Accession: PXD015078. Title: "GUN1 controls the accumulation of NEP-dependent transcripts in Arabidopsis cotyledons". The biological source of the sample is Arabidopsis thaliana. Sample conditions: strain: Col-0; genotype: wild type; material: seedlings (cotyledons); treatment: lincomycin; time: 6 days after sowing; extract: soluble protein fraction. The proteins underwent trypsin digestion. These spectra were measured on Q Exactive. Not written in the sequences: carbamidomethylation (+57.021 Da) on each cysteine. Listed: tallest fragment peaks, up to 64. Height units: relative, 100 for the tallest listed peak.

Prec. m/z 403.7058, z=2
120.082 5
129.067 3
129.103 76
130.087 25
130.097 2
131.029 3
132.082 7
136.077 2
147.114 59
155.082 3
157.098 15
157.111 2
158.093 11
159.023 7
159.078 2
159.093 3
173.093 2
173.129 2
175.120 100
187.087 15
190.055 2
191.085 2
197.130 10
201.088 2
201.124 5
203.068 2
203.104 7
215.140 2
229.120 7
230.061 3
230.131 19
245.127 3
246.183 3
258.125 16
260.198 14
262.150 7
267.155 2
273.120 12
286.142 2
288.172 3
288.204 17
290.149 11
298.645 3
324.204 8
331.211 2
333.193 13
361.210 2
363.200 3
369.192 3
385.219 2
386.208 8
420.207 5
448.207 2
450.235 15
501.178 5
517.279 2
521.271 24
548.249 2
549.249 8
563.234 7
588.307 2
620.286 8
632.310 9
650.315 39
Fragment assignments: 129.103 -> a2, 157.098 -> b2, 157.111 -> y1-H2O, 158.093 -> y1-NH3, 159.078 -> int AS, 173.093 -> int EA-CO, 175.120 -> y1, 201.088 -> int EA, 201.124 -> int VE-CO, 229.120 -> int VE, 245.127 -> y2-NH3, 262.150 -> y2, 286.142 -> b3, 363.200 -> y3, 450.235 -> y4, 521.271 -> y5, 632.310 -> y6-H2O, 650.315 -> y6
Top hit: GVEASTSR - 99%
Chemical formula: C31H55N11O14
Theoretical neutral mass: 805.3930 Da
Explained intensity: 49%
Precursor neutral mass: 805.397 Da
Order not fixed by the main ion series: G1-V2